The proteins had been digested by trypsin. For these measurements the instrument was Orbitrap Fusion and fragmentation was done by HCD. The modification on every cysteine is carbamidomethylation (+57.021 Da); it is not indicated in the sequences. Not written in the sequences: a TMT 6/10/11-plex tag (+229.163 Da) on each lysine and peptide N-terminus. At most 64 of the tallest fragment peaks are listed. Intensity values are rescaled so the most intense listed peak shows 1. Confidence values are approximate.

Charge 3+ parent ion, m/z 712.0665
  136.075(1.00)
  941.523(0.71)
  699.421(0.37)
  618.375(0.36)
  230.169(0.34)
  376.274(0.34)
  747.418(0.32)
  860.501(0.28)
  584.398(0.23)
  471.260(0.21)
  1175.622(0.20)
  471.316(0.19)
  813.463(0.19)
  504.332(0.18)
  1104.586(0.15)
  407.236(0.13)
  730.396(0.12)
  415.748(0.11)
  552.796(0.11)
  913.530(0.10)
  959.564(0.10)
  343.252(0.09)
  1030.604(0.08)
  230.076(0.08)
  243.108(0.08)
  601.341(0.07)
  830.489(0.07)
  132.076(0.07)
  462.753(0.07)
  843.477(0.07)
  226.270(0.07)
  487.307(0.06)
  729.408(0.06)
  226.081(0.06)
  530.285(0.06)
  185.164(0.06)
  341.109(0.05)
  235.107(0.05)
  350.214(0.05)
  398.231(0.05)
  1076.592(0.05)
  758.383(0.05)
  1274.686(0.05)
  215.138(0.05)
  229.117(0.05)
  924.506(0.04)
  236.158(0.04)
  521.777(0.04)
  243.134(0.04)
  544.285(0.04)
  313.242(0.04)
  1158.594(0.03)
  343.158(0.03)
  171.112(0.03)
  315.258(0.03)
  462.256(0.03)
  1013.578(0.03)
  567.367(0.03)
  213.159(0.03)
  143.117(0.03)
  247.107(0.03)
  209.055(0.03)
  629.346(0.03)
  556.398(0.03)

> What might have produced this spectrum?
LQLDNQYAVLENQK, 99%

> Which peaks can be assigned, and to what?
136.075 imm Y; 143.117 AV-CO internal; 171.112 AV internal; 185.164 VL-CO internal; 213.159 VL internal; 215.138 LE-CO internal; 229.117 LD internal; 230.076 DN internal; 230.169 cleaved tag; 235.107 YA internal; 243.108 NQ internal; 243.134 LE internal; 315.258 a1+; 343.158 LDN internal; 343.252 b1+; 376.274 y1+; 487.307 y2-NH3+; 504.332 y2+; 556.398 a3+; 567.367 b3-NH3+; 584.398 b3+; 618.375 y3+; 699.421 b4+; 729.408 y4-H2O+; 730.396 y4-NH3+; 747.418 y4+; 813.463 b5+; 843.477 y5-NH3+; 860.501 y5+; 913.530 a6+; 941.523 b6+; 959.564 y6+; 1013.578 y7-NH3+; 1030.604 y7+; 1076.592 a7+; 1104.586 b7+; 1158.594 b8-NH3+; 1175.622 b8+; 1274.686 b9+

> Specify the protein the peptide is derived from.
Protein CDV3 homolog (CDV3, Q9UKY7), residues 238 to 251.

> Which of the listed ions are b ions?
b1, b3, b4, b5, b6, b7, b8 and b9.

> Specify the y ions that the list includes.
y1, y2, y3, y4, y5, y6 and y7.